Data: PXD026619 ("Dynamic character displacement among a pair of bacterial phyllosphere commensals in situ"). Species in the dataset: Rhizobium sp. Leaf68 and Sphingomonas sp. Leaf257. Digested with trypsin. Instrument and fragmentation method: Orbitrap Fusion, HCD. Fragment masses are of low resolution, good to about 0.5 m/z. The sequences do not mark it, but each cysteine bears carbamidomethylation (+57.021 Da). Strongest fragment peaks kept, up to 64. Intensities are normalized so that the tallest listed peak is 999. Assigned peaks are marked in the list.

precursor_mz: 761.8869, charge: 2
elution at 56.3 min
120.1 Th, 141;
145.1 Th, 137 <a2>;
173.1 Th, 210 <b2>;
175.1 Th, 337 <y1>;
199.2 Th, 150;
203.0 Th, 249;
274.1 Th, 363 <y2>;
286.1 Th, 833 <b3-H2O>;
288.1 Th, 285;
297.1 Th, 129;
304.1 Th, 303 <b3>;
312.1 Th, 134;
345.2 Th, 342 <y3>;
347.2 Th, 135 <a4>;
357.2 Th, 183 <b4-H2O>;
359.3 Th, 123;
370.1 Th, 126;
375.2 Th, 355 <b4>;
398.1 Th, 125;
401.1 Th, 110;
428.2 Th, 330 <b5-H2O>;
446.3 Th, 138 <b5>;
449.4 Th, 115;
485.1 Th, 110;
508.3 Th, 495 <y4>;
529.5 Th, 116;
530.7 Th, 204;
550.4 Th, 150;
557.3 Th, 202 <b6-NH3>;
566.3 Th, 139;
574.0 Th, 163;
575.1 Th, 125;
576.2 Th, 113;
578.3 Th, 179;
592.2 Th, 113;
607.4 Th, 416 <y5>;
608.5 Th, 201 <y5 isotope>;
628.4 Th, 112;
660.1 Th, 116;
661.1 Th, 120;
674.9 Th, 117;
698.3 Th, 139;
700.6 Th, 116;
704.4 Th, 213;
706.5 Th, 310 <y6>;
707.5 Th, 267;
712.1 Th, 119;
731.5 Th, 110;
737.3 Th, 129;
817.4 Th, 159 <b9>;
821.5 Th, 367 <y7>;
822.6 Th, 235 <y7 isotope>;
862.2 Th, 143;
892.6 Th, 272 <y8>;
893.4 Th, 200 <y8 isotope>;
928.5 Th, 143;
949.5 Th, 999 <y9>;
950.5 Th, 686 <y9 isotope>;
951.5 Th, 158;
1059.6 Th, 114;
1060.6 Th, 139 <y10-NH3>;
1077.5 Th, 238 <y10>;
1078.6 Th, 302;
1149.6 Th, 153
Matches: {"ATMAAQGADVVYAVR": "confident"}
Modifications: none | Mass error: -1.1 ppm | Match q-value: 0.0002 | Observed mass: 1521.759 Da | Order taken from the database: A1-T2